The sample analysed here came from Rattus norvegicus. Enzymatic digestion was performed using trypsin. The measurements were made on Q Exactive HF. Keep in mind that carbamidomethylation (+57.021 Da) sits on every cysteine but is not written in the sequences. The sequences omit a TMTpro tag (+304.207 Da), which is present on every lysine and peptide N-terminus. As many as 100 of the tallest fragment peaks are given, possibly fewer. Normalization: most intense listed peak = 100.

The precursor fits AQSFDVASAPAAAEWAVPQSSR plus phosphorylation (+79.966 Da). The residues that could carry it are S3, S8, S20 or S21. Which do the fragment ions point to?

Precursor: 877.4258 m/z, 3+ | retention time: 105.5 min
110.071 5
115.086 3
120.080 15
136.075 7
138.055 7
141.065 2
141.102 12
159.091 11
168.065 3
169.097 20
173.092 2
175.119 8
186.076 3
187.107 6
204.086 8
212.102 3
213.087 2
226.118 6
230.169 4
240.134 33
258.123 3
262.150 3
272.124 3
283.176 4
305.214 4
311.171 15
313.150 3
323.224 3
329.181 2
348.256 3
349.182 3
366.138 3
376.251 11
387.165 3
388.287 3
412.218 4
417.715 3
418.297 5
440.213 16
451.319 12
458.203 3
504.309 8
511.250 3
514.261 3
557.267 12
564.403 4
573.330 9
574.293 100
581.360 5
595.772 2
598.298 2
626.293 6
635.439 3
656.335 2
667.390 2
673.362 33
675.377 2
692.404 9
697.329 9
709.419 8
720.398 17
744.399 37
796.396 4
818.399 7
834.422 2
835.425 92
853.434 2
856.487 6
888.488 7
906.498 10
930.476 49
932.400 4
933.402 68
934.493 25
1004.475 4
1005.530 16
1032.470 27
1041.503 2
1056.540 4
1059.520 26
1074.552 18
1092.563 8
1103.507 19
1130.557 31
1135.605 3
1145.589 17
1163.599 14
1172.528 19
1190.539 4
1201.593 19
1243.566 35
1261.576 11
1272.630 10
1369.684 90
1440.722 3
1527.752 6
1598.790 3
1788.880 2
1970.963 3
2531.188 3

The site of modification is S3; the peptide is AQS(ph)FDVASAPAAAEWAVPQSSR. b5 at 933.402, b6 at 1032.470 and b7 at 1103.507: consistent with S3, not with S8. The ions y5 at 574.293, b5 at 933.402 and y13 at 1369.684 fit S3 and not S20. It is S3, and not S21, that fits y5 at 574.293, b5 at 933.402 and y13 at 1369.684.

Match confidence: 99%
Interpreted peaks: 120.080: immonium F, 141.102: AP-CO internal, 159.091: immonium W, 169.097: AP internal, 175.119: y1, 226.118: PQ internal, 240.134: APA internal, 258.123: WA internal, 262.150: y2, 272.124: AAE internal, 305.214: whole tag, 311.171: APAA internal, 313.150: PQS internal, 329.181: VASA internal, 348.256: a1, 349.182: y3, 376.251: b1, 387.165: AEW internal, 412.218: VPQS internal, 440.213: PAAAE internal, 458.203: AAEW internal, 504.309: b2, 557.267: y5-NH3, 573.330: b3-H3PO4, 574.293: y5, 626.293: PAAAEW internal, 656.335: y6-NH3, 673.362: y6, 720.398: b4-H3PO4, 744.399: y7, 835.425: b5-H3PO4, 930.476: y8, 933.402: b5, 934.493: b6-H3PO4, 1004.475: a6, 1005.530: b7-H3PO4, 1032.470: b6, 1041.503: y9-H2O, 1059.520: y9, 1092.563: b8-H3PO4, 1103.507: b7, 1130.557: y10, 1163.599: b9-H3PO4, 1172.528: b8-H2O, 1190.539: b8, 1201.593: y11, 1243.566: b9-H2O, 1261.576: b9, 1272.630: y12, 1369.684: y13, 1440.722: y14, 1527.752: y15, 1598.790: y16, 1788.880: b15-H3PO4